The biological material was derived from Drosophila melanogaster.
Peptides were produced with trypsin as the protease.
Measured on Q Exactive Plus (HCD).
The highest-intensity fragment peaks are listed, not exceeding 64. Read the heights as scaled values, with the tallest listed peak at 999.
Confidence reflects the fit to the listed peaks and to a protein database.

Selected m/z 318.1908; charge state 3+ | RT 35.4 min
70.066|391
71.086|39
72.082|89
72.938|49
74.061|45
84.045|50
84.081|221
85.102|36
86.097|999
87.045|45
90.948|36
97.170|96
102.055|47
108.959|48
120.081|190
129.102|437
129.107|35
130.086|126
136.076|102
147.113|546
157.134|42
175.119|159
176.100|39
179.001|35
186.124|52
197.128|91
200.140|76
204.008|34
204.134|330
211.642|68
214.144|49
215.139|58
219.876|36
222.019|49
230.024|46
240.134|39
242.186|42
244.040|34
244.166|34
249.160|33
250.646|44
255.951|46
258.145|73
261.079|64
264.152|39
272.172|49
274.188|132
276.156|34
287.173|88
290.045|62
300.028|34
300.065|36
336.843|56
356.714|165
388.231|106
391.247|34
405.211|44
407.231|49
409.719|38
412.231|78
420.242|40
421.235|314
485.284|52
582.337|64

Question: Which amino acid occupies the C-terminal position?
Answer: R (arginine).

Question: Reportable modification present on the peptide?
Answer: No, nothing to report.

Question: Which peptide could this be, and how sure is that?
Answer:
1. LKEPPNVR: 0.99

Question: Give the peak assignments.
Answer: imm P (70.07), imm V (72.08), imm E-H2O (84.05), imm K-NH3 (84.08), imm L/I (86.10), imm E (102.06), y1+ (175.12), b2+ (242.19), y2+ (274.19), y3+ (388.23), y7++ (420.24), y4+ (485.28), y5+ (582.34)

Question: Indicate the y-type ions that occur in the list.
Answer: y1, y2, y3, y4, y5 and y7.

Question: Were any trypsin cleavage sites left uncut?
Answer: 1 altogether: after K2.